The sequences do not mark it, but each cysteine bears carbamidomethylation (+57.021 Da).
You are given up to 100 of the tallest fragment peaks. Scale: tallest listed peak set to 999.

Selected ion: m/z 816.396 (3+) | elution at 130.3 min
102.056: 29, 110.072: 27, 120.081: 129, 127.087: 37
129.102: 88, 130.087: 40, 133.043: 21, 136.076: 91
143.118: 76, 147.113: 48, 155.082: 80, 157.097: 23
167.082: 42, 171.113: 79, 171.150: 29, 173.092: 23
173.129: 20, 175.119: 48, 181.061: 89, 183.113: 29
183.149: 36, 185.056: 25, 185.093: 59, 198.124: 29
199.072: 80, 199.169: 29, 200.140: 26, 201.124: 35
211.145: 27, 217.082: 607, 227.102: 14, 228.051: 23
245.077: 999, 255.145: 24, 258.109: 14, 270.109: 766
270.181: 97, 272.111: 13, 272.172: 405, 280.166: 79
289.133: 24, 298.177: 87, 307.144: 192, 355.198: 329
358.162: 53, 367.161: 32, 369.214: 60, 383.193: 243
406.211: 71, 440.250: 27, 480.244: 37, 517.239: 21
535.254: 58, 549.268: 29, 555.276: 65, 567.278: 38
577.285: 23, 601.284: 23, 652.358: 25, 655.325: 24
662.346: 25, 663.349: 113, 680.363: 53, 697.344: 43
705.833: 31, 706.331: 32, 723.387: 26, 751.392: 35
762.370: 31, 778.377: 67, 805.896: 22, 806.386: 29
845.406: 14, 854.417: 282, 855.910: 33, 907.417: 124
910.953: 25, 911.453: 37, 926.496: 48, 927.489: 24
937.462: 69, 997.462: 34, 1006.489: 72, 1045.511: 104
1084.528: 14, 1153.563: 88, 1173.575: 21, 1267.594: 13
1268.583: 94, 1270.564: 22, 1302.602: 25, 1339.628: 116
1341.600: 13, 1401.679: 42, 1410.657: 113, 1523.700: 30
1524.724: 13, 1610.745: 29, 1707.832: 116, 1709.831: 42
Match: DELPGDLPSLAADFVEDKEVCK
Certainty: 99%
Modifications: only the fixed ones
Monoisotopic mass: 2446.1574 Da
Explained intensity: 71%
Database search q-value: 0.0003
Residues whose order the peaks leave open: D1-E2, P4-D6
Peak labels:
b2: 245.08
internal PGD: 270.11
a2: 217.08
y15^2: 854.42
internal LPGD: 383.19
y2: 307.14
imm(F): 120.08
y7: 907.42
y11: 1339.63
y15: 1707.83
y12: 1410.66
y5: 663.35
y19^2: 1045.51
y10: 1268.58
y1-18: 129.10
y9: 1153.56
internal LPS: 298.18
internal PG: 155.08
internal LPS-18: 280.17
y8: 1006.49
y3: 406.21
y6: 778.38
internal PSLAAD: 555.28
internal PSLA: 369.21
internal PS: 185.09
y4: 535.25
b3: 358.16
y1: 147.11
y19^3: 697.34
internal PS-18: 167.08
y1-17: 130.09
internal PGDLPS: 567.28
y16^2 M+1: 911.45
internal PGDLP: 480.24
internal PG-28: 127.09
internal LP-28: 183.15
internal SL: 201.12
y12^2 M+1: 706.33
y13^2: 762.37
y12^2: 705.83
imm(E): 102.06
internal SL-18: 183.11
internal PSLAA: 440.25
internal LP: 211.15
y16^2: 910.95
y2-18: 289.13
internal PS-28: 157.10
y9^2: 577.29
y14^2: 805.90
imm(C(cam)): 133.04
y4-18: 517.24
internal SL-28: 173.13
internal AAD: 258.11
y15-18^2: 845.41

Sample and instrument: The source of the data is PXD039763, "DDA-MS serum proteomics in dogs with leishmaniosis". Source organism: Canis lupus familiaris. Pooled serum digested with trypsin, optionally ProteoMiner-enriched or SCX-fractionated (100, 200, 400 mM NH4HCO3); iRT peptides added; nanoLC 120 min gradient, Q Exactive Plus DDA Top10. Experimental condition: material: serum; extract: SCX elution 100 mM NH4HCO3. Digestion was done with trypsin.